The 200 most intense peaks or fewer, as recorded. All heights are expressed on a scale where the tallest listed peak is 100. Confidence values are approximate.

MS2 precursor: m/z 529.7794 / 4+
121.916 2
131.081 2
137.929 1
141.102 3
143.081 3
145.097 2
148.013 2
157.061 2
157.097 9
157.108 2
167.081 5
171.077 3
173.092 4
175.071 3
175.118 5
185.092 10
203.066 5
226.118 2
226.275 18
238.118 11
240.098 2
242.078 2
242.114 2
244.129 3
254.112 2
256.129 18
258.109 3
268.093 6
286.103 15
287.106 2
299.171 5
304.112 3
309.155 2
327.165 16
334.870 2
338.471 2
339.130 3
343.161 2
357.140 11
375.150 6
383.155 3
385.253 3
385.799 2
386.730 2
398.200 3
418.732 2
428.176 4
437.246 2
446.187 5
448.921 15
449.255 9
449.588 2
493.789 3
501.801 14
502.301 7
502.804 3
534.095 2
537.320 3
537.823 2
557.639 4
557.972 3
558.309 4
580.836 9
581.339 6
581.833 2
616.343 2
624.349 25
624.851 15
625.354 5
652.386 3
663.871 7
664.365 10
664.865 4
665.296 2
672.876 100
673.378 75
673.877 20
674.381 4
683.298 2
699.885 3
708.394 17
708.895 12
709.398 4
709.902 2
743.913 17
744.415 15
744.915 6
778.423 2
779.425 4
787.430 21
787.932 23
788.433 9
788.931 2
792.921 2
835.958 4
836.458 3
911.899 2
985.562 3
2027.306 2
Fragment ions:
175.118,y1 +R
385.253,y3 +PL
501.801,y9++
334.870,y9+++
537.320,y10++ +A
580.836,y11++ +S
624.349,y12++ +S
672.876,y13++ +P
448.921,y13+++
708.394,y14++ +A
743.913,y15++ +A
787.430,y16++ +S
835.958,y17++ +P
557.639,y17+++
203.066,b2 +DS
304.112,b3 +T
375.150,b4 +A
446.187,b5 +A
157.108,y1-H2O
652.386,y6-NH3
985.562,y9-NH3
663.871,y13-H2O++
664.365,y13-NH3++
699.885,y14-NH3++
778.423,y16-H2O++
286.103,b3-H2O
357.140,b4-H2O
428.176,b5-H2O
683.298,b8-H2O
175.071,a2
143.081,int. AA
145.097,int. TA-CO
157.097,int. PS-CO
167.081,int. PS-H2O
173.092,int. TA
185.092,int. PS
226.118,int. TAA-H2O
238.118,int. APS-H2O
244.129,int. TAA
256.129,int. APS
327.165,int. AAPS
343.161,int. APSS
287.106,b3-H2O isotope
449.255,y13+++ isotope
449.588,y13+++ 2nd isotope
502.301,y9++ isotope
502.804,y9++ 2nd isotope
537.823,y10++ isotope
557.972,y17+++ isotope
558.309,y17+++ 2nd isotope
581.339,y11++ isotope
624.851,y12++ isotope
625.354,y12++ 2nd isotope
664.865,y13-NH3++ isotope
673.378,y13++ isotope
673.877,y13++ 2nd isotope
674.381,y13++ 3rd isotope
708.895,y14++ isotope
709.398,y14++ 2nd isotope
709.902,y14++ 3rd isotope
744.415,y15++ isotope
744.915,y15++ 2nd isotope
787.932,y16++ isotope
788.433,y16++ 2nd isotope
788.931,y16++ 3rd isotope
836.458,y17++ isotope
Best candidate: DSTAAPSAAPSSAPHVAGRPLR (0.99)
Share of listed intensity explained: 87%
Backbone bonds with an ion: 14 of 21
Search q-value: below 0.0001
Protein's organism: Chlamydomonas reinhardtii
Observed mass: 2115.088 Da

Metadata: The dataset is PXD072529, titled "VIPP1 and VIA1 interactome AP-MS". Species in the dataset: Synechocystis sp. PCC 6803 and Chlamydomonas reinhardtii. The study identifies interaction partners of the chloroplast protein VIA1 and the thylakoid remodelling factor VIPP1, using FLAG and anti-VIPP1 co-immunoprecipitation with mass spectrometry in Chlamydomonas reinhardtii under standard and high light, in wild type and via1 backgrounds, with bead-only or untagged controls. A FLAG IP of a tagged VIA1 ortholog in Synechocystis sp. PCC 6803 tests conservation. The sample: extract: co-immunoprecipitation eluate, in-gel trypsin digest. Proteolysis was carried out with trypsin. Dissociation method: HCD.